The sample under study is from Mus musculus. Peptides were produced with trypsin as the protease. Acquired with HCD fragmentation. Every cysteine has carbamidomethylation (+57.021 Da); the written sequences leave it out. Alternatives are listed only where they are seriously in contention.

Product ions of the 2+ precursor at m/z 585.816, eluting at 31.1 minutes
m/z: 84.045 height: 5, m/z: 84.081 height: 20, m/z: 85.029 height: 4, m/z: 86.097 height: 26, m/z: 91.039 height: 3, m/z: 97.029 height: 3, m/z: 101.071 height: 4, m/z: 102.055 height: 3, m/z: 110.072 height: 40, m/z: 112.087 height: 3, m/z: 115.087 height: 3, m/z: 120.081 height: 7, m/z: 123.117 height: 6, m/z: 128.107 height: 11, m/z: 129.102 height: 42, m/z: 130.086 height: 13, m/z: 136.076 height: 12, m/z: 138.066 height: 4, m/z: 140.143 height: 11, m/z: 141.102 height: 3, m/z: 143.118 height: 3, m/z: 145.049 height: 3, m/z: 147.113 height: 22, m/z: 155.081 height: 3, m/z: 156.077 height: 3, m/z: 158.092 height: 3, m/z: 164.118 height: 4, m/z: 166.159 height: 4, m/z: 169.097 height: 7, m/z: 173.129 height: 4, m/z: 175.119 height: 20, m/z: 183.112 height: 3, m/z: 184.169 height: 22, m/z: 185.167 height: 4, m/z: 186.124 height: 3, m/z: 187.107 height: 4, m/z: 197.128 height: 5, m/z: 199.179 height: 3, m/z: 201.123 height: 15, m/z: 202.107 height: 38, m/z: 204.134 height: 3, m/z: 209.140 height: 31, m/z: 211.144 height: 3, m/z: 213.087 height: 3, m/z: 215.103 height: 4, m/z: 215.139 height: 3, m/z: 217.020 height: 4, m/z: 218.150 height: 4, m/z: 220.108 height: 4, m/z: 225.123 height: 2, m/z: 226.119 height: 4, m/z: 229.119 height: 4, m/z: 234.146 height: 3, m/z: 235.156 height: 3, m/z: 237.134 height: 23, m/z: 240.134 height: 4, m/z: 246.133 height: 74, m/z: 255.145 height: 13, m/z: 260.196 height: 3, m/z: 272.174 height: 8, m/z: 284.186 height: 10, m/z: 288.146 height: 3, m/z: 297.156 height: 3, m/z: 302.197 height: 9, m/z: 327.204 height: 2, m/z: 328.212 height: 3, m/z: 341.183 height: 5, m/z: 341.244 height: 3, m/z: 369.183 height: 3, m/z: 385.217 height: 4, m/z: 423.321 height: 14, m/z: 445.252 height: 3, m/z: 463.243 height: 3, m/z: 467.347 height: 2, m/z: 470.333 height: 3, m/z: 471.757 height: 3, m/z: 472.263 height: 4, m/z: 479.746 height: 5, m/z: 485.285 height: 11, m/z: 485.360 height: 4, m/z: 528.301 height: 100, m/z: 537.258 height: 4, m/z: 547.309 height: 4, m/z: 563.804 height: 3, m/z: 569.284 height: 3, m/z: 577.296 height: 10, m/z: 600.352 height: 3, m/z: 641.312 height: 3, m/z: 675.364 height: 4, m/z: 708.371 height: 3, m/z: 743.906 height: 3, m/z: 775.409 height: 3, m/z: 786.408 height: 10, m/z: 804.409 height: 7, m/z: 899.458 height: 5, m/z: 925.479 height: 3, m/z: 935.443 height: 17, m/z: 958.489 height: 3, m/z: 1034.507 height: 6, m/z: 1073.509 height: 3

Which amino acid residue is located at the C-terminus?
That is arginine (R).

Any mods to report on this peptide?
Nope.

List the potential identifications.
DIRGETLNPR (prob. 0.98)

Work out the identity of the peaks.
84.05  imm E-18
86.10  imm L/I
102.06  imm E
112.09  imm R-17
158.09  y_1-17
175.12  y_1
201.12  a_2
229.12  b_2
255.15  y_2-17
272.17  y_2
369.18  y_3-17
385.22  b_3
463.24  y_8-17^2
471.76  y_8^2
528.30  y_9^2
577.30  precursor-17^2
600.35  y_5
786.41  y_7
899.46  b_8
925.48  y_8-17